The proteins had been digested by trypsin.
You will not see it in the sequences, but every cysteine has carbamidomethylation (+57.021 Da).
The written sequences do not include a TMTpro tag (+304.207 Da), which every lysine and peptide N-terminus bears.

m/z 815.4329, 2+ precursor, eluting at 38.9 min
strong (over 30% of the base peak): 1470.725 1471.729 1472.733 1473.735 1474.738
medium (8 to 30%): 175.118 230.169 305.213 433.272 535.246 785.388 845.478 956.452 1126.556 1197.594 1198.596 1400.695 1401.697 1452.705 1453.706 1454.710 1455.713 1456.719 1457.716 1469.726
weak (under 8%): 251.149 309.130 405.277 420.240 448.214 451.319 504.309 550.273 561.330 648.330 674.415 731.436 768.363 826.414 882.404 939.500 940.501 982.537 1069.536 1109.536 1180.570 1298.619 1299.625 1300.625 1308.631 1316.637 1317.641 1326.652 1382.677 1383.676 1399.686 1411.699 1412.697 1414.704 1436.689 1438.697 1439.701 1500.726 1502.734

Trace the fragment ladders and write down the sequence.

For precursor m/z 815.4329 and charge 2+: neutral mass 1628.851 Da.

Here is the y series, read from the C-terminus and starting from water plus a proton (19.018):
y1 175.118: +156.100 = R
y(n) 448.214: +273.096 = a gap that may be C(+57.02) + L/I, or S + W (this step gives no order)
y(n) 535.246: +87.032 = S
y(n) 648.330: +113.084 = L/I
y(n) 785.388: +137.058 = H
y(n) 956.452: +171.064 = a gap that may be G + N (this step gives no order)
y(n) 1069.536: +113.084 = L/I
y(n) 1126.556: +57.020 = G
y(n) 1197.594: +71.038 = A
MH+ minus the last y ion: 432.26 = Q with the terminal +304.21

Series: b; read from: N-terminus; start: a proton (1.007):
b1 433.272: +432.265 = Q with the terminal +304.21
b2 504.309: +71.037 = A
b3 561.330: +57.021 = G
b4 674.415: +113.085 = L/I
b5 731.436: +57.021 = G
b6 845.478: +114.042 = N
b7 982.537: +137.059 = H

So far the sequence reads QAGLGNHLS[gap 273.096]R, with masses in place of the unread parts. L = Leu or Ile.

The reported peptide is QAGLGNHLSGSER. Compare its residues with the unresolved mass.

Gap 273.096 -> GSE (273.096)
Calculated mass 1628.856 Da; observed 1628.851 Da.

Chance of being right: 99%
Ion assignments: {"y1": 175.118, "whole tag": 305.213, "GNH internal": 309.130, "a1": 405.277, "b1": 433.272, "y4": 448.214, "b2": 504.309, "y5": 535.246, "b3": 561.330, "y6": 648.330, "b4": 674.415, "b5": 731.436, "y7-NH3": 768.363, "y7": 785.388, "b6": 845.478, "y8-NH3": 882.404, "y9": 956.452, "b7": 982.537, "y10": 1069.536, "y11-NH3": 1109.536, "y11": 1126.556, "y12-NH3": 1180.570, "y12": 1197.594, "y12 iso1": 1198.596}